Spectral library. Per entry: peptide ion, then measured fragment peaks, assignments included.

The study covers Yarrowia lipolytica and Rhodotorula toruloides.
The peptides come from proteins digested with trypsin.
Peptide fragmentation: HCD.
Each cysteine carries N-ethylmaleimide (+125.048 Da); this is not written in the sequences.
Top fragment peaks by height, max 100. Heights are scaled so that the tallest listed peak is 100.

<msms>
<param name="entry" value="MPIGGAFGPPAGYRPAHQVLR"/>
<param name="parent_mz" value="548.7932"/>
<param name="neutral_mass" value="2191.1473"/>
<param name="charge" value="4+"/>
<mz>110.0704 120.0797 127.0856 175.1177 183.1480 186.0865 201.1046 211.1429 227.1019 229.0992 305.1597 342.1833 366.1799 396.2229 414.7057 455.5887 487.9396 499.2701 506.9469 510.9152 515.3257 516.0331 516.2840 521.2156 527.2637 543.2893 555.9703 570.3231 572.3190 598.8351 600.3129 604.2951 617.6657 634.3533 655.3541 674.3584 674.8699 682.8799 687.7087 703.3584 713.3458 717.3434 731.3743 731.9078 732.3625 759.9163 820.4749 833.4512 897.4794 925.9904 1207.5885</mz>
<h>1 6 2 2 5 1 2 3 1 2 1 4 2 2 2 5 32 1 3 9 2 4 2 2 6 1 2 1 1 11 5 3 1 14 5 5 2 100 3 2 1 4 24 7 5 21 1 6 1 7 2</h>
<label>"imm H" "imm F" "" "y1" "internal PI-CO" "internal GGA" "a2" "internal PI" "" "b2" "" "b3" "" "internal PIGGA" "" "y12³⁺" "y13³⁺" "a6" "y14³⁺" "" "y4" "y20⁴⁺" "y20⁴⁺ 13C" "" "b6" "internal PIGGAF" "y15³⁺" "y9²⁺" "" "y10²⁺" "" "" "y18³⁺" "y11²⁺" "y19³⁺" "" "" "y12²⁺" "y20³⁺" "" "b8-H2O" "" "" "" "" "y14²⁺" "y7" "y15²⁺" "y17²⁺" "y18²⁺" ""</label>
</msms>
Certainty: very strong

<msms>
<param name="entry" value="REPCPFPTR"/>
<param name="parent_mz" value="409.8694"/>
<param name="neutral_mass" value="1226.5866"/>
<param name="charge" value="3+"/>
<mz>110.0708 112.0860 115.0865 116.0703 120.0805 126.9416 127.0862 129.1021 130.0870 136.0754 139.8713 147.1121 148.5972 153.4124 157.1084 157.1326 169.1028 171.1124 171.6621 175.0898 175.1186 178.3148 178.3300 183.1123 183.1499 185.1297 187.1120 187.1435 199.1075 199.1802 201.0687 203.0851 212.1030 215.7223 217.1334 218.1520 228.1723 245.1295 259.1395 276.1668 280.1655 286.1505 292.1355 296.1991 298.1198 306.1351 311.1805 331.8512 353.1896 354.1569 355.2085 356.1936 365.2542 372.1645 373.1664 373.2193 383.2036 393.2466 404.2255 452.2248 468.3338 485.2516 507.2708 517.3097 520.2894 558.3242 583.2640 604.3367 611.2606 611.5816 616.4028 617.3408 628.3458 634.3683 646.3479 705.3998</mz>
<h>13 2 3 2 7 2 7 5 3 4 3 3 2 3 4 9 4 4 3 6 24 6 3 6 4 4 5 7 4 7 27 3 4 3 13 3 4 3 3 5 10 31 21 4 4 8 7 9 4 5 7 8 11 4 6 99 26 3 5 17 3 9 4 6 12 4 17 5 100 3 7 39 3 19 5 16</h>
<label>"" "imm R-NH3" "" "" "imm F" "" "" "" "" "" "" "" "" "" "y1-H2O" "" "" "internal PT-CO" "" "" "y1" "" "" "" "" "" "y3²⁺" "" "internal PT" "" "" "" "" "" "internal PF-CO" "" "" "internal PF" "y2-NH3" "y2" "" "b2" "" "" "" "b4²⁺" "" "" "" "" "a3" "y3-NH3" "" "" "" "y3" "b3" "" "" "" "" "" "" "" "y4" "" "a4" "" "b4" "" "" "y5" "" "" "" ""</label>
</msms>
Certainty: very strong

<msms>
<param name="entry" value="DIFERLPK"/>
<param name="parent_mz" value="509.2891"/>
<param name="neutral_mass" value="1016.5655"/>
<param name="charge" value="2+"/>
<mz>110.0705 113.4194 115.0855 120.0798 128.7307 129.1013 130.0856 136.0746 140.9842 141.1013 143.0803 143.1174 145.0584 145.2610 147.1116 157.1329 159.0902 166.0851 171.1114 173.1289 175.1179 178.3204 183.1118 185.1627 199.1075 201.0907 201.1222 201.1449 217.1344 226.1540 229.1172 233.1646 244.1645 245.1274 246.1308 264.1020 272.1220 274.1855 277.1175 300.1546 325.1859 331.1664 353.1815 357.2448 368.1902 373.7135 376.1852 377.1705 377.2211 395.2331 396.1832 408.7374 421.2540 423.9063 442.9137 451.7761 453.4452 475.2664 481.2780 500.2820 500.7763 503.2600 513.3498 514.2972 546.3021 550.2960 584.3123 624.3830 635.3591 642.3910 645.3718 646.3708 647.3068 661.3377 663.3608 663.8658 665.3245 690.3416 745.4398 746.4227 771.4448 772.4341 774.4119 778.4086 789.4604 803.4261 847.4204 874.4856 889.4738</mz>
<h>3 1 7 14 1 6 3 3 1 2 6 2 1 1 5 3 5 2 3 2 8 5 2 2 2 2 91 3 4 2 17 2 27 6 7 4 3 3 3 2 12 2 3 2 2 4 4 4 2 46 4 4 6 5 2 25 2 6 4 3 6 2 9 3 4 8 2 3 3 22 3 5 2 15 3 11 31 3 3 7 8 3 27 2 100 3 5 6 8</h>
<label>"" "" "" "imm F" "" "y1-H2O" "y1-NH3" "" "" "" "" "" "" "" "y1" "" "" "" "" "" "" "" "" "" "" "" "a2" "" "" "y2-H2O" "b2" "" "y2" "" "" "" "" "" "internal FE" "" "" "b5²⁺" "" "y3" "" "" "b3" "" "" "y6²⁺" "" "" "" "" "" "y7²⁺" "" "" "" "p-H2O²⁺" "p-NH3²⁺" "" "y4" "" "internal IFER" "" "" "y5-H2O" "" "y5" "" "" "" "" "" "" "" "" "" "" "y6-H2O" "y6-NH3" "b6" "" "y6" "" "" "" ""</label>
</msms>
Certainty: very strong

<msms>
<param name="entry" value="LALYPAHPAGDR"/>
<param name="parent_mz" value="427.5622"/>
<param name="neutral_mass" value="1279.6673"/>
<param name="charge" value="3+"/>
<mz>110.0703 120.0799 128.1062 129.1015 136.0745 136.0870 138.0657 141.1009 147.1117 157.1188 157.1323 169.0960 173.1116 173.1272 175.1177 178.3235 185.1102 185.1272 186.1230 201.1221 209.1024 233.1271 237.0968 249.1323 249.1583 253.1897 258.1307 261.1231 261.1537 274.1388 277.1536 298.2120 303.1699 306.1547 317.6539 326.6604 330.2023 332.1590 334.8080 335.1413 337.7916 347.1682 348.1903 349.7932 358.1751 362.1793 367.1714 367.8037 392.1952 410.7052 418.2037 441.2236 455.2238 469.2178 475.2338 483.2328 483.7226 492.2369 497.2397 498.2321 515.1665 515.2561 539.2292 540.2325 548.7788 554.3047 582.3075 584.2968 588.3157 589.3185 634.3027 646.2924 652.3144 653.3174 654.3125 662.0438 723.3513 733.3414 752.3897 802.3955 803.3766 809.3494 820.4042 820.5853 983.4645</mz>
<h>21 2 2 2 29 2 2 2 1 2 37 3 2 42 10 3 2 29 1 10 3 2 2 1 20 2 4 3 2 2 5 4 2 17 3 29 1 2 1 1 1 2 2 2 1 4 5 5 2 100 5 3 2 5 2 2 1 38 2 2 2 80 3 5 6 2 1 10 6 15 1 3 26 38 2 1 13 1 2 1 1 1 58 1 5</h>
<label>"imm H" "" "" "" "imm Y" "" "" "internal PA-CO" "" "" "a2" "internal PA" "" "" "y1" "" "" "b2" "" "" "internal AH" "internal YP-CO" "" "" "internal LY-CO" "" "y5²⁺" "internal YP" "" "" "internal LY" "b3" "" "internal PAH" "y6-H2O²⁺" "y6²⁺" "" "internal YPA" "" "" "" "y3" "internal ALY" "" "" "y7²⁺" "" "" "" "y8²⁺" "y4" "" "" "internal YPAH" "" "y9-H2O²⁺" "y9-NH3²⁺" "y9²⁺" "" "y5-NH3" "" "y5" "" "" "y10²⁺" "" "" "y11²⁺" "" "" "y6-H2O" "" "y6" "" "" "" "y7" "" "" "y8-H2O" "y8-NH3" "" "y8" "" "y9"</label>
</msms>
Certainty: very strong